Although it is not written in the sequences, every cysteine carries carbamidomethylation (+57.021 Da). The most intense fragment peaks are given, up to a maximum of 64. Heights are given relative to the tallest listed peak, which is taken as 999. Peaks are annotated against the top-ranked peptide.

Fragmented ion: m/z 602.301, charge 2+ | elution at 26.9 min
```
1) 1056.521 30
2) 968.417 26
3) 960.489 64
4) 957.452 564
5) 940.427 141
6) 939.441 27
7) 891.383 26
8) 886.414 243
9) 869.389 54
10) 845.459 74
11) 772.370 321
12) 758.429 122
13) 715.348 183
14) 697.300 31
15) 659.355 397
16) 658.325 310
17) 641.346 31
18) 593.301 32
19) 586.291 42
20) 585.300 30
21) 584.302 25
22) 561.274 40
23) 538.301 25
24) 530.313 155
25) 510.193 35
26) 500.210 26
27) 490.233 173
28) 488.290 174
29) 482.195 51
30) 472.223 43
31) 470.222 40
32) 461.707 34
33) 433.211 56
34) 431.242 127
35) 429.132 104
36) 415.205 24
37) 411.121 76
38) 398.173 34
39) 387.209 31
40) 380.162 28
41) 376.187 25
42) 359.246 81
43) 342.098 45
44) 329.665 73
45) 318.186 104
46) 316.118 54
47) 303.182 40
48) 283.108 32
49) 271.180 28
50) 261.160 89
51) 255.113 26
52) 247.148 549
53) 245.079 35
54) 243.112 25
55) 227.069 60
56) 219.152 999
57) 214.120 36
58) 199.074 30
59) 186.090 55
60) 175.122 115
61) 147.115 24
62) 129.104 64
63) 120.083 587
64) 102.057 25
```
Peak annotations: y1 147.12 | y3 261.16 | y4 376.19 | y5 433.21 | y6 490.23 | y7 561.27 | y8 658.33 | y8++ 329.67 | y9 715.35 | y10 772.37 | y11 886.41 | y12 957.45 | y13 1056.52 | b2 247.15 | b3 318.19 | y1-H2O 129.10 | y11-NH3 869.39 | y12-H2O 939.44 | y12-NH3 940.43 | y12-H2O++ 470.22 | b4-NH3 415.21 | b5-NH3 472.22 | a2 219.15 | prec-H2O++ 593.30 | int. AN 186.09 | int. ANG 243.11 | int. PAGGD 398.17 | F immonium 120.08
Top hit: FVANGGPAGGDGGK (confidence 0.99)
Modifications: none
Intensity explained: 68%
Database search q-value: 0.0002
Order not fixed by the main ion series: none
Probably co-isolated: EDDSVEVQQR (2+, m/z 602.79): y1 175.12 | b2 245.08 | y2 303.18 | y3 431.24 | y4 530.31 | y5 659.36 | y6 758.43 | y7 845.46 | y8 960.49

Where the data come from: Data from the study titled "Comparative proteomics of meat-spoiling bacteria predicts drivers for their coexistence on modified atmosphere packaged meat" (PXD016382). The sample: material: bacterial cells; medium: meat simulation medium; time: exponential growth phase. Proteins were cut into peptides with trypsin. Instrument and fragmentation method: Q Exactive HF-X, HCD.